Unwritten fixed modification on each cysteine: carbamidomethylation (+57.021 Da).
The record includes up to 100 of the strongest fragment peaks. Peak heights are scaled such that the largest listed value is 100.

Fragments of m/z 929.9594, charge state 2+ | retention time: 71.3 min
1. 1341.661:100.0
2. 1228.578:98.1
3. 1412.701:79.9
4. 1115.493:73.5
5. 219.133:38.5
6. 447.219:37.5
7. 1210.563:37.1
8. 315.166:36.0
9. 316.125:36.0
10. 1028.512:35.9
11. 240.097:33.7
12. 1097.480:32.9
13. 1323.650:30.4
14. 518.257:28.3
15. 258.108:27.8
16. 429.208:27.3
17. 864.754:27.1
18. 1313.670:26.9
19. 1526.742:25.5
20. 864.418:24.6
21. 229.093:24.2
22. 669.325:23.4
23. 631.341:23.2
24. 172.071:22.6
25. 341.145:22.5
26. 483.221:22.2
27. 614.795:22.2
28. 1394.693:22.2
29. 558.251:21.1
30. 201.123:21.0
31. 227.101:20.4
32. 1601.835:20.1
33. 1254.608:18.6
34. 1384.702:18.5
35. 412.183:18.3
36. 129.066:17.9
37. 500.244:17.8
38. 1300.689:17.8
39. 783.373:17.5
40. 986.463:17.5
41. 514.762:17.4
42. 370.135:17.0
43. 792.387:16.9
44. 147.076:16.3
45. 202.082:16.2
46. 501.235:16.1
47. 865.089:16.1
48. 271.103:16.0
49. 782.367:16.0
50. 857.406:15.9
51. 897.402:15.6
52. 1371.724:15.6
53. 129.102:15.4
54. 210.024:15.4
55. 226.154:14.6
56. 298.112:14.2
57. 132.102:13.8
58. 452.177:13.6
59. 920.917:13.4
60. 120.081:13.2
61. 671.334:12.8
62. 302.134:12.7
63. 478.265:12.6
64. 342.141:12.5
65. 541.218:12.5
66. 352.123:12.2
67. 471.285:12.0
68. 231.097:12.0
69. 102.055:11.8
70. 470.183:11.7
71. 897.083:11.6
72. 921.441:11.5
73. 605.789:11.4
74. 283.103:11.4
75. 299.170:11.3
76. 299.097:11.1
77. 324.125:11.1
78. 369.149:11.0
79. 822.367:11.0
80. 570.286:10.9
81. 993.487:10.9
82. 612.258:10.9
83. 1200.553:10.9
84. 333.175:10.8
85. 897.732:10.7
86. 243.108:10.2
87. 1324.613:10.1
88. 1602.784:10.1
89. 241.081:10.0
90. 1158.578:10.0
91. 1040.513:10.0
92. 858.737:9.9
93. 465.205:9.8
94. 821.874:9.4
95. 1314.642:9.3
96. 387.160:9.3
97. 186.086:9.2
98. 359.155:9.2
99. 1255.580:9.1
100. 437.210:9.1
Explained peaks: 132.102 y_1, 219.133 y_2, 333.175 y_4, 447.219 y_5, 518.257 y_6, 631.341 y_7, 1300.689 y_13, 1371.724 y_14, 258.108 b_2, 359.155 b_3, 857.406 b_8, 1115.493 b_10, 558.251 b_10 2+, 1228.578 b_11, 614.795 b_11 2+, 1341.661 b_12, 671.334 b_12 2+, 1412.701 b_13, 1526.742 b_14, 792.387 b_15 2+, 864.418 b_17 2+, 201.123 y_2-H2O, 315.166 y_4-H2O, 429.208 y_5-H2O, 500.244 y_6-H2O, 501.235 y_6-NH3, 240.097 b_2-H2O, 241.081 b_2-NH3, 341.145 b_3-H2O, 470.183 b_4-H2O, 612.258 b_6-H2O, 1097.480 b_10-H2O, 1210.563 b_11-H2O, 605.789 b_11-H2O 2+, 1323.650 b_12-H2O, 1394.693 b_13-H2O, 783.373 b_15-H2O 2+, 102.055 a_1, 1313.670 a_12, 1384.702 a_13, 921.441 prec-NH3 2+, 172.071 internal-NG, 186.086 internal-AN, 202.082 internal-GGS, 229.093 internal-NGG, 231.097 internal-TE, 243.108 internal-ANG, 299.170 internal-LAN, 302.134 internal-TEA, 316.125 internal-NGGS
Leading candidate: EQTEAAAREEILANGGSL
Estimated confidence: high, 99%
Lower-ranked matches: none found
Mods: none
Molecular formula: C76H127N23O31
Monoisotopic mass: 1857.9068 Da
Precursor error: -1.4 ppm
Matched intensity: 64%
Backbone bonds with an ion: 13 of 17
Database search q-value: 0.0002
Source protein: Alkyldihydroxyacetonephosphate synthase, peroxisomal (AGPS, O00116)
Precursor neutral mass: 1857.904 Da
Residues the ladder does not order: E1-Q2, A6-R8

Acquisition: The biological material was derived from Homo sapiens. Conditions of this sample: material: prefrontal cortex, sarkosyl-insoluble filament extract; clinical group: FTLD-TDP type C; extract: sarkosyl-insoluble, chymotrypsin digest; fraction: 1. Digest: chymotrypsin. Which instrument and fragmentation? Q Exactive Plus and HCD.